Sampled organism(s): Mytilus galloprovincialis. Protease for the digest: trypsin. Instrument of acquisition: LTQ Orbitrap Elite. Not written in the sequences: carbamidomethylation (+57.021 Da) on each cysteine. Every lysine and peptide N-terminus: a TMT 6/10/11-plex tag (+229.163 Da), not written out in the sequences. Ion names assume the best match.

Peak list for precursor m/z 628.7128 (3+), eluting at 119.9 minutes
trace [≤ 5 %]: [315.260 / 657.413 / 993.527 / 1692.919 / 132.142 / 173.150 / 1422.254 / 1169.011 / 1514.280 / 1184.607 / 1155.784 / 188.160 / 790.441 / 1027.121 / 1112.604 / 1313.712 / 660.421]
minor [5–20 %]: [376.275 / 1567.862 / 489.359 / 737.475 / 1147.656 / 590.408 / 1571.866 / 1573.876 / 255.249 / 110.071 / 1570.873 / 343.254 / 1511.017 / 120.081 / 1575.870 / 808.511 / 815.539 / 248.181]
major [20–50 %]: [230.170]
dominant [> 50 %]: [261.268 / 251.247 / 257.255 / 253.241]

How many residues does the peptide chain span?
10 residues.

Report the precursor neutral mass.
Multiplying (m/z − 1.00728) by 3 gives a neutral mass of 1883.117 Da.

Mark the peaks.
[(376.275, "y1 +K"), (489.359, "y2 +L"), (590.408, "y3 +T"), (737.475, "y4 +F"), (808.511, "y5 +A"), (1184.607, "y8 +DCT"), (343.254, "b1 +L"), (815.539, "b3 +KD"), (1147.656, "b6 +CTA"), (315.260, "a1"), (120.081, "F immonium"), (230.170, "whole tag")]

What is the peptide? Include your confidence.
LKDCTAFTLK
Confidence: 0.99

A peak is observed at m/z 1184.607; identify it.
The peak at m/z 1184.607 is the ion y8, which here means the last 8 residues (DCTAFTLK), charge 1+.

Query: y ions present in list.
y1, y2, y3, y4, y5 and y8.

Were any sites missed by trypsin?
Cleavage was missed after K2, for a total of 1.